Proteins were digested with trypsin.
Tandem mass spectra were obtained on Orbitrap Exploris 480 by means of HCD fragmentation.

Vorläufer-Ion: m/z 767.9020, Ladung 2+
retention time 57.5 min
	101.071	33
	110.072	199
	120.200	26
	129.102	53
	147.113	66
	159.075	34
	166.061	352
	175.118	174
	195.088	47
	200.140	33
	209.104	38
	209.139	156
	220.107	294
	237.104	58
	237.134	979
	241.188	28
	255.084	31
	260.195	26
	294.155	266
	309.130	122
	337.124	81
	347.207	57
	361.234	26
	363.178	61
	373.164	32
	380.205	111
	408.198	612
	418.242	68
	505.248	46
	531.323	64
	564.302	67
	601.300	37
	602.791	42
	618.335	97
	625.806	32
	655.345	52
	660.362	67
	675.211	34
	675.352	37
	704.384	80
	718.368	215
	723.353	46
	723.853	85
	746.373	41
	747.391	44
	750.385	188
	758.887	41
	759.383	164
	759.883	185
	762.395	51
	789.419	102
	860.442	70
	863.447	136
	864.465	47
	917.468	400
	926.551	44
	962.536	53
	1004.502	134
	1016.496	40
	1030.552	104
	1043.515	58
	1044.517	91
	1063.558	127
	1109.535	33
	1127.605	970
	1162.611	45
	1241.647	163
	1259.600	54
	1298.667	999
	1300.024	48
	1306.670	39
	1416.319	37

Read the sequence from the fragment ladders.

Precursor: m/z 767.9020; charge: 2+; neutral mass: 1533.789 Da.

Beginning at water plus a proton (19.018), read the y ions from the C-terminus:
y1 175.118: +156.100 = R
y3 347.207: +172.089 = maybe A + T; order not shown
y4 418.242: +71.035 = A
y5 531.323: +113.081 = L/I
y6 660.362: +129.039 = E
y8 860.442: +200.080 = maybe A + E; order not shown
y9 917.468: +57.026 = G
y10 1030.552: +113.084 = L/I
y11 1127.605: +97.053 = P
y12 1241.647: +114.042 = N
y13 1298.667: +57.020 = G
Delta mass, final y ion to intact peptide (MH+): 236.13 = maybe H + V; order not shown

b series, reading in from the N-terminus, initial value a proton (1.007):
b2 237.134: +236.127 = maybe H + V; order not shown
b3 294.155: +57.021 = G
b4 408.198: +114.043 = N
b5 505.248: +97.050 = P
b6 618.335: +113.087 = L/I
b7 675.352: +57.017 = G

Combined: (236.127 Da)GNPLG(200.080 Da)ELA(172.089 Da)R. These steps give only the mass of each gap. Each L may be isoleucine.

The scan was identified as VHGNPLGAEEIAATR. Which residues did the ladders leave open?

The gap of 236.127 is VH, calculated 236.127.
The gap of 200.080 is AE, calculated 200.080.
The gap of 172.089 is AT, calculated 172.085.
Whole peptide: calculated 1533.790 Da, measured 1533.789.

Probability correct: 99%
What each peak is:
175.118 y1
347.207 y3
418.242 y4
531.323 y5
660.362 y6
860.442 y8
917.468 y9
1030.552 y10
1127.605 y11
564.302 y11^2
1241.647 y12
1298.667 y13
718.368 y14^2
237.134 b2
294.155 b3
408.198 b4
505.248 b5
618.335 b6
675.352 b7
209.139 a2
380.205 a4
758.887 p-H2O^2
759.383 p-NH3^2
195.088 int(HG)
309.130 int(HGN)
110.072 immonium H
759.883 p-NH3^2+i